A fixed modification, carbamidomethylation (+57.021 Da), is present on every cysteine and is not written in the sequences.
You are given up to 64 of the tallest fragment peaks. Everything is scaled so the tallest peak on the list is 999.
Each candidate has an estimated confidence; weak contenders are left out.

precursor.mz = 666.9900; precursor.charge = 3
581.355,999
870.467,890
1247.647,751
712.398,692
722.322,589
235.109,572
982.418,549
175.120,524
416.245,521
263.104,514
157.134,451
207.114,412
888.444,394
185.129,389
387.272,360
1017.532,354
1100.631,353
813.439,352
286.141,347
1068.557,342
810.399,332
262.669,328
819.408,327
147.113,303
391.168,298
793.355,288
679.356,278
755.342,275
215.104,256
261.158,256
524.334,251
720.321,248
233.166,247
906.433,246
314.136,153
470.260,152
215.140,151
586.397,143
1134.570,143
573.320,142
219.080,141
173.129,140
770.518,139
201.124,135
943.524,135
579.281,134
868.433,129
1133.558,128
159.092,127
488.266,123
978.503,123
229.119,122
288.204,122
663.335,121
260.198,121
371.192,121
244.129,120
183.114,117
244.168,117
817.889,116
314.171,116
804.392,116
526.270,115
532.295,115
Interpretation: FDVKDDFDFGTMGHVIR (prob. 0.99)
Calculated monoisotopic mass: 1997.9305 Da
Organism: Homo sapiens
Observed mass: 1997.948 Da
Assigned peaks:
581.355,999 = y5
870.467,890 = y8
1247.647,751 = ?
712.398,692 = y6
722.322,589 = ?
235.109,572 = a2
982.418,549 = b8
175.120,524 = y1
416.245,521 = ?
263.104,514 = b2
157.134,451 = ?
207.114,412 = ?
888.444,394 = ?
185.129,389 = ?
387.272,360 = y3
1017.532,354 = y9
1100.631,353 = ?
813.439,352 = y7
286.141,347 = ?
1068.557,342 = ?
810.399,332 = y14-H2O^2
262.669,328 = y4^2
819.408,327 = ?
147.113,303 = ?
391.168,298 = ?
793.355,288 = ?
679.356,278 = ?
755.342,275 = y13^2
215.104,256 = int. DV
261.158,256 = ?
524.334,251 = y4
720.321,248 = b6
233.166,247 = ?
906.433,246 = ?
314.136,153 = ?
470.260,152 = ?
215.140,151 = ?
586.397,143 = ?
1134.570,143 = ?
573.320,142 = ?
219.080,141 = ?
173.129,140 = ?
770.518,139 = ?
201.124,135 = ?
943.524,135 = ?
579.281,134 = ?
868.433,129 = ?
1133.558,128 = ?
159.092,127 = ?
488.266,123 = ?
978.503,123 = ?
229.119,122 = ?
288.204,122 = y2
663.335,121 = ?
260.198,121 = ?
371.192,121 = ?
244.129,120 = int. KD
183.114,117 = ?
244.168,117 = ?
817.889,116 = ?
314.171,116 = ?
804.392,116 = ?
526.270,115 = ?
532.295,115 = ?

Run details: Taxonomy: Homo sapiens. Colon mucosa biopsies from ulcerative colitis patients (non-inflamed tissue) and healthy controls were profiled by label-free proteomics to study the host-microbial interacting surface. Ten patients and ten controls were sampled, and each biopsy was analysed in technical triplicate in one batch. Conditions of this sample: material: colon mucosa biopsy (sigmoid); clinical group: ulcerative colitis (non-inflamed tissue); method: nanoLC C18, Q Exactive Plus, positive DDA, label-free. Fragmentation: HCD.